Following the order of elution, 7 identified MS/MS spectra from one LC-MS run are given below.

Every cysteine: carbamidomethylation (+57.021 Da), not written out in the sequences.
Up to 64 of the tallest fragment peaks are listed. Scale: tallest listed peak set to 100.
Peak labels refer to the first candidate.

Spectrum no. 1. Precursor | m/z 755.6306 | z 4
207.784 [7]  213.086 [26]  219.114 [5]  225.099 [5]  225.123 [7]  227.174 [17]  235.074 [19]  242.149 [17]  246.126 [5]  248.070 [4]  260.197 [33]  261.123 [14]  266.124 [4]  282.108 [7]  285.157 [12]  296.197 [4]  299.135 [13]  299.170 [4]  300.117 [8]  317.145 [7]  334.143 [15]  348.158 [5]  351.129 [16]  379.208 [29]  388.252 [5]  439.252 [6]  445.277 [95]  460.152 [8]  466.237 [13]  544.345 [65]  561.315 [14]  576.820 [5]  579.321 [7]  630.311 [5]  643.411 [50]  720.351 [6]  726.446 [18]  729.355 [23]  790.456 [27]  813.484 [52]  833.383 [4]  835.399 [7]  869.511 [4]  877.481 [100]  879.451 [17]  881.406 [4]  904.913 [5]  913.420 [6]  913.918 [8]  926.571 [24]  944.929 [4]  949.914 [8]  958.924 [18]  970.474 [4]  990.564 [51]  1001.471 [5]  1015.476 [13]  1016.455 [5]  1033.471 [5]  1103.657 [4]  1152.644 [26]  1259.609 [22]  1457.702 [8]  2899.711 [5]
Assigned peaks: 260.197 = y2; 388.252 = y3; 445.277 = y4; 544.345 = y5; 643.411 = y6; 790.456 = y7; 877.481 = y8; 439.252 = y8++; 990.564 = y9; 1103.657 = y10; 242.149 = b2; 379.208 = b3; 466.237 = b4; 579.321 = b5; 879.451 = b8; 1259.609 = b11; 630.311 = b11++; 1457.702 = b13; 729.355 = b13++; 835.399 = b15++; 958.924 = b17++; 1015.476 = b18++; 726.446 = y7-CH4SO; 813.484 = y8-CH4SO; 926.571 = y9-CH4SO; 225.123 = b2-NH3; 561.315 = b5-H2O; 720.351 = b13-H2O++; 949.914 = b17-H2O++; 213.086 = internal PD; 225.099 = internal HS; 227.174 = internal IL; 235.074 = internal SM[Oxidation]; 248.070 = internal SC; 266.124 = internal QH; 282.108 = internal PDS-H2O; 285.157 = internal VGQ; 299.170 = internal GQL; 300.117 = internal PDS; 334.143 = internal SM[Oxidation]V; 348.158 = internal LSM[Oxidation]; 460.152 = internal PDSC
Likeliest peptide: IQHSITAQDHQPTPDSCILSM[Oxidation]VVGQLK
Conf.: firm

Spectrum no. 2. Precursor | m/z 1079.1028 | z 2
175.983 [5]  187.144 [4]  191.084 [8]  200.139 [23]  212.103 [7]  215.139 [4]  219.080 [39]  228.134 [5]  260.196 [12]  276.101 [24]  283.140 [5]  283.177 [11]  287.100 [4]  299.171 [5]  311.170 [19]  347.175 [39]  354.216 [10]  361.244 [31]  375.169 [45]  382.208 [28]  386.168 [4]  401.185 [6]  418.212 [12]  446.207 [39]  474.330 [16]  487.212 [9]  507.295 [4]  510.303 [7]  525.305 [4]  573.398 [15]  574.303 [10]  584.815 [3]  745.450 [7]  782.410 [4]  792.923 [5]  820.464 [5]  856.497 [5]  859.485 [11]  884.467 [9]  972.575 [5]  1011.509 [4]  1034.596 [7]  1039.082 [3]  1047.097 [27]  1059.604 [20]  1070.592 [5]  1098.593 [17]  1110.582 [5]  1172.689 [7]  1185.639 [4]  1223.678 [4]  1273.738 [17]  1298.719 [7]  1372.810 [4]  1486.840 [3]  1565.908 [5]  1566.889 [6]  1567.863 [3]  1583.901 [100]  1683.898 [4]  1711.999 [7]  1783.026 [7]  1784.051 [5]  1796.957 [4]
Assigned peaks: 260.196 = y2; 361.244 = y3; 474.330 = y4; 573.398 = y5; 745.450 = y7; 859.485 = y8; 972.575 = y9; 1059.604 = y10; 1172.689 = y11; 1273.738 = y12; 1372.810 = y13; 1486.840 = y14; 1583.901 = y15; 1711.999 = y16; 856.497 = y16++; 1783.026 = y17; 219.080 = b2; 276.101 = b3; 375.169 = b4; 446.207 = b5; 574.303 = b6; 884.467 = b9; 1098.593 = b11; 1185.639 = b12; 1298.719 = b13; 1683.898 = b17; 1796.957 = b18; 1565.908 = y15-H2O; 1566.889 = y15-NH3; 212.103 = b3-CH4SO; 311.170 = b4-CH4SO; 382.208 = b5-CH4SO; 510.303 = b6-CH4SO; 820.464 = b9-CH4SO; 1034.596 = b11-CH4SO; 191.084 = a2; 347.175 = a4; 418.212 = a5; 1047.097 = prec-CH4SO++; 1070.592 = prec-NH3++; 187.144 = internal TI-CO; 200.139 = internal AK; 215.139 = internal TI; 228.134 = internal IN; 287.100 = internal NGD; 299.171 = internal AGVA; 386.168 = internal NGDV; 525.305 = internal PNVTI
Likeliest peptide: M[Oxidation]AGVAKPNVTISINGDVITIK
Conf.: firm

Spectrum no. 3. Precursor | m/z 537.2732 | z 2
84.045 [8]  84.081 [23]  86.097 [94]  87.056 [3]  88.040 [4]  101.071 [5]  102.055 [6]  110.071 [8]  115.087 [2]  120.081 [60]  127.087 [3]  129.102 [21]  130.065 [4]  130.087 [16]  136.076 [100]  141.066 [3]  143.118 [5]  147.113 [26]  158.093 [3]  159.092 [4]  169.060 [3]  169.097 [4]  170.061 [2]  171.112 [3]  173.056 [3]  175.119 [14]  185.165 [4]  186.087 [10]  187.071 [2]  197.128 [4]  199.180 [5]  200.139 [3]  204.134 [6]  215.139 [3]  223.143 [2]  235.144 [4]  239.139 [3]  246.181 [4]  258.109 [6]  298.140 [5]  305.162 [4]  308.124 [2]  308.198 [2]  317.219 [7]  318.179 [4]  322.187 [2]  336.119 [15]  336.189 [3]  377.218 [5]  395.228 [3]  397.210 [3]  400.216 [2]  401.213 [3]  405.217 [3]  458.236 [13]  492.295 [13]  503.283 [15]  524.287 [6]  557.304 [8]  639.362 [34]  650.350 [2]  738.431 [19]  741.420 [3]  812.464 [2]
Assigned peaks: 175.119 = y1; 322.187 = y2; 492.295 = y4; 639.362 = y5; 738.431 = y6; 173.056 = b2; 336.119 = b3; 158.093 = y1-NH3; 305.162 = y2-NH3; 88.040 = a1; 308.124 = a3; 143.118 = internal GL-CO; 171.112 = internal GL; 318.179 = internal FGL; 86.097 = imm. L/I; 120.081 = imm. F; 136.076 = imm. Y
Likeliest peptide: DGYVFGLFR
Conf.: firm

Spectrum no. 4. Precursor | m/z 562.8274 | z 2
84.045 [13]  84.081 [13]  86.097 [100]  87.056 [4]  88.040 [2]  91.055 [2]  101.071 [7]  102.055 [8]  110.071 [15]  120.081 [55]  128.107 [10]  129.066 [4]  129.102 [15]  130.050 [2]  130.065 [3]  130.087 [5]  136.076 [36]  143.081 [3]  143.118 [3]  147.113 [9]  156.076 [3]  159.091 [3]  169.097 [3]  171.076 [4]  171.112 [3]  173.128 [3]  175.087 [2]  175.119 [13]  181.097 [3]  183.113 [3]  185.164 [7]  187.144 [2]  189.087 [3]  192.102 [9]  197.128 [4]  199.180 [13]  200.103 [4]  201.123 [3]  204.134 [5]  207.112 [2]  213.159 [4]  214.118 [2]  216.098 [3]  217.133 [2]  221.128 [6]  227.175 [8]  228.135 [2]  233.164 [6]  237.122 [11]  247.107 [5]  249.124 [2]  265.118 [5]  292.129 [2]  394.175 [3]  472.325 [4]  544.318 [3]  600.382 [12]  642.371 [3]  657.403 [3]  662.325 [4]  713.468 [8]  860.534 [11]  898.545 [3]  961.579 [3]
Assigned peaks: 175.119 = y1; 472.325 = y4; 600.382 = y5; 713.468 = y6; 860.534 = y7; 961.579 = y8; 265.118 = b2; 247.107 = b2-H2O; 394.175 = b3-H2O; 237.122 = a2; 199.180 = internal LI-CO; 200.103 = internal QA; 221.128 = internal TF-CO; 227.175 = internal LI; 249.124 = internal TF; 84.045 = imm. Q-NH3; 86.097 = imm. L/I; 101.071 = imm. Q; 120.081 = imm. F; 136.076 = imm. Y
Likeliest peptide: YTFIQALIR
Conf.: firm

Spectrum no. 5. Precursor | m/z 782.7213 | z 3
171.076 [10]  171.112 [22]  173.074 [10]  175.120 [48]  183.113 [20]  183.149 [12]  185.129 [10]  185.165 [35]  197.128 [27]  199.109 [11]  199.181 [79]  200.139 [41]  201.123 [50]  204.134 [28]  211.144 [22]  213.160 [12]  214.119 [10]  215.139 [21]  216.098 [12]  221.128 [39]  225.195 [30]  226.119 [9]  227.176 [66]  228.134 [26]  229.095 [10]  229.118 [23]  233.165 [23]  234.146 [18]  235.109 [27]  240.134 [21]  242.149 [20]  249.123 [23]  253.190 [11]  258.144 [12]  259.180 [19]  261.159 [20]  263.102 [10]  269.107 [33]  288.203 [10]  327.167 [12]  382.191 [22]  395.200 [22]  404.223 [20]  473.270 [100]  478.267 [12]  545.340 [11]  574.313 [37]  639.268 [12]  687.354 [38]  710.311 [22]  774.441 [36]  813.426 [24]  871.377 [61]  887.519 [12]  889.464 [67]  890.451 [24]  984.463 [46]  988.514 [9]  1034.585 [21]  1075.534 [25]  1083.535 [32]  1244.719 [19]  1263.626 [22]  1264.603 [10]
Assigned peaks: 473.270 = y4; 574.313 = y5; 774.441 = y7; 889.464 = y8; 1075.534 = y9; 1263.626 = y11; 269.107 = b2; 382.191 = b3; 871.377 = b7; 984.463 = b8; 1083.535 = b9; 258.144 = y2-NH3; 228.134 = y4-H2O++; 327.167 = internal PTQ
Likeliest peptide: MHITLCDLVSTWDSLTPTQK
Conf.: firm

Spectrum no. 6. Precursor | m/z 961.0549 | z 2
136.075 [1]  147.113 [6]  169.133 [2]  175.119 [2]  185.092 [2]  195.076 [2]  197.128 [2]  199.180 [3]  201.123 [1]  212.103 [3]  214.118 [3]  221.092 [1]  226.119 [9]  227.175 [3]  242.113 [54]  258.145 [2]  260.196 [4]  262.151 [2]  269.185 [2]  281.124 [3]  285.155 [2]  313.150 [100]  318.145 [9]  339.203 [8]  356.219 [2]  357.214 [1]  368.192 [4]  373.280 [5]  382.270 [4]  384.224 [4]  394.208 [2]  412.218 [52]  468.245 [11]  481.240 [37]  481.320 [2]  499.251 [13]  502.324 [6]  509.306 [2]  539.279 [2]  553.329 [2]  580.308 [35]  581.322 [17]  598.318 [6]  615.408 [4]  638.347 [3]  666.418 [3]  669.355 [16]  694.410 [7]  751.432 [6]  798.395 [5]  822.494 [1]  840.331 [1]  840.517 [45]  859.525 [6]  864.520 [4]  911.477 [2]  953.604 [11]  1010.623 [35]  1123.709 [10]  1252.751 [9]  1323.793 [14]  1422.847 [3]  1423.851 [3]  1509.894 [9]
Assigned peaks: 147.113 = y1; 260.196 = y2; 373.280 = y3; 502.324 = y4; 615.408 = y5; 840.517 = y7; 953.604 = y8; 1010.623 = y9; 1123.709 = y10; 1252.751 = y11; 1323.793 = y12; 1422.847 = y13; 1509.894 = y14; 242.113 = b2; 313.150 = b3; 412.218 = b4; 499.251 = b5; 598.318 = b6; 669.355 = b7; 798.395 = b8; 911.477 = b9; 394.208 = b4-H2O; 481.240 = b5-H2O; 580.308 = b6-H2O; 214.118 = a2; 285.155 = a3; 384.224 = a4; 199.180 = internal LL-CO; 226.119 = internal PQ; 227.175 = internal LL; 258.145 = internal AVS; 339.203 = internal LPQ; 356.219 = internal LEL; 357.214 = internal AVSV; 468.245 = internal PQLE; 694.410 = internal PQLELL; 1423.851 = y13 isotope
Likeliest peptide: [Acetyl]-AQAVSVAELGLPQLELLK
Conf.: firm

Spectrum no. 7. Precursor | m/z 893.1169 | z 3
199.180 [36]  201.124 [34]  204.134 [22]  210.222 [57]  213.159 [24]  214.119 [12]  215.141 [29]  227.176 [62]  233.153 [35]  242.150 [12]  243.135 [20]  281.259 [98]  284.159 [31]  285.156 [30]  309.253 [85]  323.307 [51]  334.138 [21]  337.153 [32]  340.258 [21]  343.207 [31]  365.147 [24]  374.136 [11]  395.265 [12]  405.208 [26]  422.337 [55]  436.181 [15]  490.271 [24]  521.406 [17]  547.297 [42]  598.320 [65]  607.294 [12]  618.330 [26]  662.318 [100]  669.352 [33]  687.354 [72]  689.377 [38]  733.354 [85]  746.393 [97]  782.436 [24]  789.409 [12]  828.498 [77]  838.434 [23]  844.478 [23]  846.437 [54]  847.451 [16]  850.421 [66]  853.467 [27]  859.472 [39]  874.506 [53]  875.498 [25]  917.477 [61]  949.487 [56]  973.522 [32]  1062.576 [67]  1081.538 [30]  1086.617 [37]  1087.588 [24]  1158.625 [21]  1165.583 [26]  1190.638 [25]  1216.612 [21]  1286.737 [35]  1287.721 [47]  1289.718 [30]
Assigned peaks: 343.207 = y3; 490.271 = y4; 547.297 = y5; 618.330 = y6; 689.377 = y7; 746.393 = y8; 859.472 = y9; 1158.625 = y12; 1165.583 = y24-NH3++
Likeliest peptide: ENSSLNCAAFAAGLLEAVLGAAGFPAR
Conf.: good

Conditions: organism=Taeniopygia guttata. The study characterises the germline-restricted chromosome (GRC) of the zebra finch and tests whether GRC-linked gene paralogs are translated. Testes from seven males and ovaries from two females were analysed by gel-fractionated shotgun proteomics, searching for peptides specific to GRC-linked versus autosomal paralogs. The sample: run type: fraction series; extract: RIPA buffer protein extract, SDS-PAGE in-gel tryptic digest. Protease for the digest: trypsin. Run on Q Exactive, fragmented with HCD.